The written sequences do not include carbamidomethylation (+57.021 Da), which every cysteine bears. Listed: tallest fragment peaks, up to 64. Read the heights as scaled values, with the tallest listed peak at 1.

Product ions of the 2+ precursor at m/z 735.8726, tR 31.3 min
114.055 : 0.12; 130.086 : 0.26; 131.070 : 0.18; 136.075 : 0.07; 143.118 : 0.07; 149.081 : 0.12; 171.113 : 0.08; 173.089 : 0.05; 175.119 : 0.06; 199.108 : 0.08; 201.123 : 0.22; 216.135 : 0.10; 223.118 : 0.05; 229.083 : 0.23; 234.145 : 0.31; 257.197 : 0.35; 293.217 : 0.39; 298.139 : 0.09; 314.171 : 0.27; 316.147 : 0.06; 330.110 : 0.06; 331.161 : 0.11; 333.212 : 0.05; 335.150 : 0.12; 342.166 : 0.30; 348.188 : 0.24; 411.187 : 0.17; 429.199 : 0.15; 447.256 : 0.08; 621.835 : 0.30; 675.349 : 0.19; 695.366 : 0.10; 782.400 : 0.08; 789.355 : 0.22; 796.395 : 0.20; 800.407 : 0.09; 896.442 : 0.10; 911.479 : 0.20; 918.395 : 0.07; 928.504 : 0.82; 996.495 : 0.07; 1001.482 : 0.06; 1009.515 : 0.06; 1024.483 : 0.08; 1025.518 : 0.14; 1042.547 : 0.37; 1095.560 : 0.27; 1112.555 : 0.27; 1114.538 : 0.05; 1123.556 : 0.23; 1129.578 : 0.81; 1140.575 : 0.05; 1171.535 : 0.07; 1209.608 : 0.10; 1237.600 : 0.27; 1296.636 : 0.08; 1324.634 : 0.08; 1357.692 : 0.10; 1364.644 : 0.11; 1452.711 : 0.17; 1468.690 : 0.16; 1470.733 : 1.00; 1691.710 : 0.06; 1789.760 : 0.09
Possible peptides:
- [+42.0106]-ADISNPRPMVNSK | very strong
Intensity explained: 71%; From protein: Replication factor A protein 3 (LOC112278338, A9RQK1); Location: 2-14
Fragment annotation: 114.055 is b1, 130.086 is y1-NH3, 201.123 is internal IS, 216.135 is y2-H2O, 229.083 is b2, 234.145 is y2, 314.171 is a3, 331.161 is y3-NH3, 342.166 is b3, 348.188 is y3, 411.187 is b4-H2O, 429.199 is b4, 447.256 is y4, 621.835 is y11^2+, 675.349 is y6, 695.366 is internal PRPMVN, 796.395 is b7, 911.479 is y8-NH3, 928.504 is y8, 996.495 is a9, 1024.483 is b9, 1025.518 is y9-NH3, 1042.547 is y9, 1095.560 is a10, 1112.555 is y10-NH3, 1123.556 is b10, 1129.578 is y10, 1209.608 is a11, 1237.600 is b11, 1296.636 is a12, 1324.634 is b12, 1357.692 is y12, 1470.733 is precursor

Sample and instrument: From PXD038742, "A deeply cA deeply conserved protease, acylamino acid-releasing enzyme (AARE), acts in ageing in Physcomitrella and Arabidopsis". The study examines the role of acylamino acid-releasing enzymes (AARE), proteases acting on oxidized proteins, in plant ageing in the moss Physcomitrella and in Arabidopsis. Proteomics here covers immunoprecipitations of Citrine-tagged PpAARE isoforms from Physcomitrella protonema to identify the tagged protein and its interaction partners, including other AARE isoforms. Conditions of this sample: organism: Physcomitrella patens. Digest: trypsin. The instrument in this experiment was Q Exactive.